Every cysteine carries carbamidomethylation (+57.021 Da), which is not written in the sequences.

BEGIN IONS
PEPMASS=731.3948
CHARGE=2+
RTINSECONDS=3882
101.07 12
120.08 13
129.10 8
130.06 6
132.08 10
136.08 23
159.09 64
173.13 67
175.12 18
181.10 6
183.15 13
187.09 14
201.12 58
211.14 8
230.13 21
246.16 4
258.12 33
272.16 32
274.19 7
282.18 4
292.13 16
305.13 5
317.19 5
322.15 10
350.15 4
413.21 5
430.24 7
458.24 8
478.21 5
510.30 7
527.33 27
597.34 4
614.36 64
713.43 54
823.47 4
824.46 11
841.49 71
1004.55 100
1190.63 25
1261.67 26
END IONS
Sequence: TVAWYQVSPLAAR
Confidence in the match: very high, 99%
Elemental formula: C68H104N18O18
Calculated mass: 1460.7776 Da
Precursor error: -1.7 ppm
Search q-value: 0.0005
Measured neutral mass: 1460.775 Da
Fragment ions: Imm-Q = 101.07; Imm-Y = 136.08; Imm-W = 159.09; a2 = 173.13; y1 = 175.12; internal PL-CO = 183.15; b2 = 201.12; internal PL = 211.14; internal AW-CO = 230.13; y2 = 246.16; internal AW = 258.12; b3 = 272.16; internal PLA = 282.18; internal YQ = 292.13; y3 = 317.19; internal WY-CO = 322.15; internal WY = 350.15; a4 = 430.24; b4 = 458.24; internal WYQ = 478.21; y5-NH3 = 510.30; y5 = 527.33; y6-NH3 = 597.34; y6 = 614.36; y7 = 713.43; y8-H2O = 823.47; y8-NH3 = 824.46; y8 = 841.49; y9 = 1004.55; y10 = 1190.63; y11 = 1261.67

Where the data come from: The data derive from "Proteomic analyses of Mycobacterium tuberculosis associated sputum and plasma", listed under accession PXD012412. Species listed for the study: Mycobacterium tuberculosis and Homo sapiens. Experimental condition: extract: FASP tryptic digest. Protease for the digest: trypsin. Mass spectrometer: Q Exactive. Fragmentation method: HCD.